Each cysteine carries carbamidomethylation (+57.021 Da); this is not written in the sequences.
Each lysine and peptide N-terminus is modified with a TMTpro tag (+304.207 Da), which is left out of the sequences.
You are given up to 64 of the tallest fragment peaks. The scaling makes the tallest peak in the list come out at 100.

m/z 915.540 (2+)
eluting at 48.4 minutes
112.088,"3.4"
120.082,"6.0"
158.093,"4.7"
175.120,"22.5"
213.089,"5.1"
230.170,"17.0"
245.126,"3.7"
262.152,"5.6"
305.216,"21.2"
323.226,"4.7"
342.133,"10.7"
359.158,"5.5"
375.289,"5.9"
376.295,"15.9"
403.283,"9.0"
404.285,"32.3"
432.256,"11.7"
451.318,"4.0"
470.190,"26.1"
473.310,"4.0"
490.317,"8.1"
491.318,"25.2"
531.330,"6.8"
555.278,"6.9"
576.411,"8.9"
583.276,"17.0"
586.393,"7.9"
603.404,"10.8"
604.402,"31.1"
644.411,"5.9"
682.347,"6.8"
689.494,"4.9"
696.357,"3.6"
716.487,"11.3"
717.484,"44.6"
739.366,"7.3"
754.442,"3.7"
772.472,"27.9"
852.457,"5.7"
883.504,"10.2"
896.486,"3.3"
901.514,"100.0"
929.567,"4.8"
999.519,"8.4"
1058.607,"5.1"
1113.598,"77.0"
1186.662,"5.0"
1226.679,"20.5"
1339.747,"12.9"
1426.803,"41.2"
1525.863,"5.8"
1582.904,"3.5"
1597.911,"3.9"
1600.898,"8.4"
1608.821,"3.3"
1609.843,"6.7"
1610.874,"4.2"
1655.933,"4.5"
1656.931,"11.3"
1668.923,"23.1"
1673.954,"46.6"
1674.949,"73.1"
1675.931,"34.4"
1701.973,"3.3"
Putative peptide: VSLLPDEQIVGISR
ID confidence: confident, 99%
Monoisotopic mass: 1829.0583 Da; Share of listed intensity explained: 65%; Backbone bonds with an ion: 11 of 13; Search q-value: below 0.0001; Source protein: Synaptotagmin-12 (Syt12, Q920N7); Protein positions: 194-207; Organism: Mus musculus; Precursor neutral mass: 1829.065 Da; Order taken from the database: P5-D6, G11-I12
Explained peaks:
112.088,"3.4" [imm(R-17)]
120.082,"6.0" [unassigned]
158.093,"4.7" [y1-17]
175.120,"22.5" [y1]
213.089,"5.1" [int PD]
230.170,"17.0" [unassigned]
245.126,"3.7" [y2-17]
262.152,"5.6" [y2]
305.216,"21.2" [tag ion]
323.226,"4.7" [unassigned]
342.133,"10.7" [int PDE]
359.158,"5.5" [unassigned]
375.289,"5.9" [unassigned]
376.295,"15.9" [a1]
403.283,"9.0" [unassigned]
404.285,"32.3" [b1]
432.256,"11.7" [y4]
451.318,"4.0" [unassigned]
470.190,"26.1" [int PDEQ]
473.310,"4.0" [b2-18]
490.317,"8.1" [unassigned]
491.318,"25.2" [b2]
531.330,"6.8" [y5]
555.278,"6.9" [unassigned]
576.411,"8.9" [a3]
583.276,"17.0" [int PDEQI]
586.393,"7.9" [b3-18]
603.404,"10.8" [unassigned]
604.402,"31.1" [b3]
644.411,"5.9" [y6]
682.347,"6.8" [int PDEQIV]
689.494,"4.9" [a4]
696.357,"3.6" [unassigned]
716.487,"11.3" [unassigned]
717.484,"44.6" [b4]
739.366,"7.3" [unassigned]
754.442,"3.7" [unassigned]
772.472,"27.9" [y7]
852.457,"5.7" [unassigned]
883.504,"10.2" [y8-18]
896.486,"3.3" [unassigned]
901.514,"100.0" [y8]
929.567,"4.8" [b6]
999.519,"8.4" [y9-17]
1058.607,"5.1" [b7]
1113.598,"77.0" [y10]
1186.662,"5.0" [b8]
1226.679,"20.5" [y11]
1339.747,"12.9" [y12]
1426.803,"41.2" [y13]
1525.863,"5.8" [unassigned]
1582.904,"3.5" [unassigned]
1597.911,"3.9" [unassigned]
1600.898,"8.4" [unassigned]
1608.821,"3.3" [unassigned]
1609.843,"6.7" [unassigned]
1610.874,"4.2" [unassigned]
1655.933,"4.5" [unassigned]
1656.931,"11.3" [unassigned]
1668.923,"23.1" [unassigned]
1673.954,"46.6" [unassigned]
1674.949,"73.1" [unassigned]
1675.931,"34.4" [unassigned]
1701.973,"3.3" [unassigned]

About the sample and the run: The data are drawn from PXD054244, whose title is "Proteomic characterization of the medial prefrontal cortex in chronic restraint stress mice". Origin (species): Mus musculus. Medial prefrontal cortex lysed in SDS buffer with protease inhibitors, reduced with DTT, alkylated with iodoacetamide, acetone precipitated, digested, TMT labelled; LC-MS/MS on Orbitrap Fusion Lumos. Experimental condition: material: medial prefrontal cortex. Protein digestion was performed with trypsin. Acquisition instrument: Orbitrap Fusion Lumos.